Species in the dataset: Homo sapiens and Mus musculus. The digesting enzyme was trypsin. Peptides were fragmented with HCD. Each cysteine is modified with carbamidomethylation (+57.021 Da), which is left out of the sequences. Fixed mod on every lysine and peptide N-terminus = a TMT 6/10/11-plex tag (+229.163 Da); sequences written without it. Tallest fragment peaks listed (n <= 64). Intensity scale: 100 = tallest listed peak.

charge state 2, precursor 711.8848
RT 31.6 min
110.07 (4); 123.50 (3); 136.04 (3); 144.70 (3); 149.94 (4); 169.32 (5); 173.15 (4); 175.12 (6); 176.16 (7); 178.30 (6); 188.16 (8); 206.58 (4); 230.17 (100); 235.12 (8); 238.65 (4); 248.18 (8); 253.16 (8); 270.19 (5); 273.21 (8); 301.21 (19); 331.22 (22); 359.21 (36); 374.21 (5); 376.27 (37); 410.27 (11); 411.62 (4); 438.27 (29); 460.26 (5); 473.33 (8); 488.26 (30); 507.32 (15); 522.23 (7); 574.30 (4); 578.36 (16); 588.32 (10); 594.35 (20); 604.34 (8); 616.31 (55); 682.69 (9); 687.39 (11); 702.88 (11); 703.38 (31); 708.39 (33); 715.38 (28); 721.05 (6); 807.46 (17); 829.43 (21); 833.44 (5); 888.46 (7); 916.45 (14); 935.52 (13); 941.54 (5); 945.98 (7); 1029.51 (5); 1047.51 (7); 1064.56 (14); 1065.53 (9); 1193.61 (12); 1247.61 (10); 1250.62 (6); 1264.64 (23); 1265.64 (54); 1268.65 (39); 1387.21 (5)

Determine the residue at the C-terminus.
K, lysine.

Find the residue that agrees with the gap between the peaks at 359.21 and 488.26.
The two peaks differ by 129.05; this matches glutamate (E), residue mass 129.04.

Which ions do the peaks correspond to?
whole tag 230.17
a1 331.22
b1 359.21
y1 376.27
a2 460.26
b2 488.26
y2 507.32
a3 588.32
y3 594.35
b3 616.31
a4 687.39
p-18(2+) 702.88
p-17(2+) 703.38
y4 708.39
b4 715.38
y5 807.46
b5 829.43
a6 888.46
b6 916.45
y6 935.52
y7 1064.56

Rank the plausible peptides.
EEQVNSMK
Reliability: near certain, 99%

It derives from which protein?
Kinectin (Ktn1, Q61595, Mus musculus), residues 876 to 883; it is shared, with other genes numbering 1.

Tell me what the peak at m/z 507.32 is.
That peak, m/z 507.32, is y2: the last 2 residues (MK), charge 1+.

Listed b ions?
b1, b2, b3, b4, b5 and b6.